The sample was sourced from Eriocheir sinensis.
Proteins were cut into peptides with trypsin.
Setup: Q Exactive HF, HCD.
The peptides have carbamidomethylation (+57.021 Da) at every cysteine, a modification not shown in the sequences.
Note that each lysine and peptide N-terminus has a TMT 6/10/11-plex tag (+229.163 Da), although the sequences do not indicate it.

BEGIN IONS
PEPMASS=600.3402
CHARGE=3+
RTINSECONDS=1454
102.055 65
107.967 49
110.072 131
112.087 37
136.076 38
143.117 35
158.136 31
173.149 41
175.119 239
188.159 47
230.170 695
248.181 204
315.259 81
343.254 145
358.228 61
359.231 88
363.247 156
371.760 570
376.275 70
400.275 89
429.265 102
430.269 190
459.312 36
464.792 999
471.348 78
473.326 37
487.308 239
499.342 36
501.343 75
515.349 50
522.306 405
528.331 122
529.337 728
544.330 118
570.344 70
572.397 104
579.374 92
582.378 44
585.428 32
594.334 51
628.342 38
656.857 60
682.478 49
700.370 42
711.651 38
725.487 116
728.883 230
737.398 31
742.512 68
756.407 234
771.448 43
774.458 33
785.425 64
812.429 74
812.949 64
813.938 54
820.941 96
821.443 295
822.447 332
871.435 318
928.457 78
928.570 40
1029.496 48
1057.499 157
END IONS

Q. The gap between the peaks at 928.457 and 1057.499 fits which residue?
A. Observed 129.042, residue mass 129.043, matched to glutamate (E).

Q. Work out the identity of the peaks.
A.
102.055,imm(E)
112.087,imm(R-NH3)
175.119,y1
230.170,whole tag
315.259,a1
343.254,b1
363.247,y4-NH3++
371.760,y4++
400.275,b2
459.312,a3
464.792,y6++
471.348,internal IK
487.308,b3
515.349,y2-NH3
522.306,y7++
544.330,b4
594.334,parent-H2O+++
628.342,y9++
656.857,y10++
700.370,y11++
725.487,y4-NH3
728.883,y12++
742.512,y4
756.407,b6
812.949,b12++
871.435,b7
928.457,b8
928.570,y6
1057.499,b9

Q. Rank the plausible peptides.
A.
* LGSGPDN[Deamidated]GEPIKR, probability 99%

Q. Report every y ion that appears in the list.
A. y1, y4, y6, y7, y9, y10, y11 and y12.

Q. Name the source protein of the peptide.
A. non-specific serine/threonine protein kinase (A0A4D6K622), residues 317 to 329.